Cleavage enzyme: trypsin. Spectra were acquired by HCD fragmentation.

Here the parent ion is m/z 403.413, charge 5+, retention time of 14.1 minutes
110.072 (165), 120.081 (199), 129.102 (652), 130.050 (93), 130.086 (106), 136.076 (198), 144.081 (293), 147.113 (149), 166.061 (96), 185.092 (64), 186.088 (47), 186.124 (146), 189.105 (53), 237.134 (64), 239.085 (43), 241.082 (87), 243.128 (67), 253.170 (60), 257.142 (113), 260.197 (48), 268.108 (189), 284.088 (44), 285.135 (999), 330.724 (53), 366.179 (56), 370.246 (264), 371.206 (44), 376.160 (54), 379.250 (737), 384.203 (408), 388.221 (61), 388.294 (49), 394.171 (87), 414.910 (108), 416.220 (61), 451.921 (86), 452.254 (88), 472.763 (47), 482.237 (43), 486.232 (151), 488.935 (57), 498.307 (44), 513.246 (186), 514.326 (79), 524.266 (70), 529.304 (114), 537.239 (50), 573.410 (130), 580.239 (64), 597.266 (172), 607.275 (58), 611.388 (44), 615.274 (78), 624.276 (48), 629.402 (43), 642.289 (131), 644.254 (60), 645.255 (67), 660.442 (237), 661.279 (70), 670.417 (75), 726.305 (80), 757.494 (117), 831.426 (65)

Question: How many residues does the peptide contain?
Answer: Residue count: 18.

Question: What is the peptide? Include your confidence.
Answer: FHVEEEGKGQDPSGKKIK
Assignment confidence: near certain, 99%

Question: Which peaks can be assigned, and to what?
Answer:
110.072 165 H immonium
120.081 199 F immonium
129.102 652 y1-H2O
130.050 93 ?
130.086 106 y1-NH3
136.076 198 ?
144.081 293 ?
147.113 149 y1
166.061 96 ?
185.092 64 internal-PS
186.088 47 internal-GQ
186.124 146 internal-GK
189.105 53 ?
237.134 64 internal-HV
239.085 43 ?
241.082 87 ?
243.128 67 ?
253.170 60 y7^3+
257.142 113 a2
260.197 48 y2
268.108 189 ?
284.088 44 ?
285.135 999 b2
330.724 53 y6^2+
366.179 56 internal-HVE
370.246 264 y7-H2O^2+
371.206 44 internal-GKGQ
376.160 54 ?
379.250 737 y7^2+
384.203 408 b3
388.221 61 ?
388.294 49 y3
394.171 87 ?
414.910 108 y12^3+
416.220 61 ?
451.921 86 ?
452.254 88 ?
472.763 47 ?
482.237 43 ?
486.232 151 ?
488.935 57 ?
498.307 44 internal-PSGKK
513.246 186 b4
514.326 79 ?
524.266 70 ?
529.304 114 y10^2+
537.239 50 ?
573.410 130 y5
580.239 64 ?
597.266 172 ?
607.275 58 ?
611.388 44 internal-PSGKKI
615.274 78 ?
624.276 48 b5-H2O
629.402 43 ?
642.289 131 b5
644.254 60 ?
645.255 67 ?
660.442 237 y6
661.279 70 ?
670.417 75 ?
726.305 80 ?
757.494 117 y7
831.426 65 ?

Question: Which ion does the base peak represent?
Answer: The peak at m/z 285.135 is the ion b2, which here means the first 2 residues (FH), charge 1+.

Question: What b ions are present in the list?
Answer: b2, b3, b4 and b5.

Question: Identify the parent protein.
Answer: Phosphoglycerate kinase 2 (PGK2, P07205), residues 124 to 141.

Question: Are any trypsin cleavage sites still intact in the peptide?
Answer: 3, namely after K8, K15 and K16.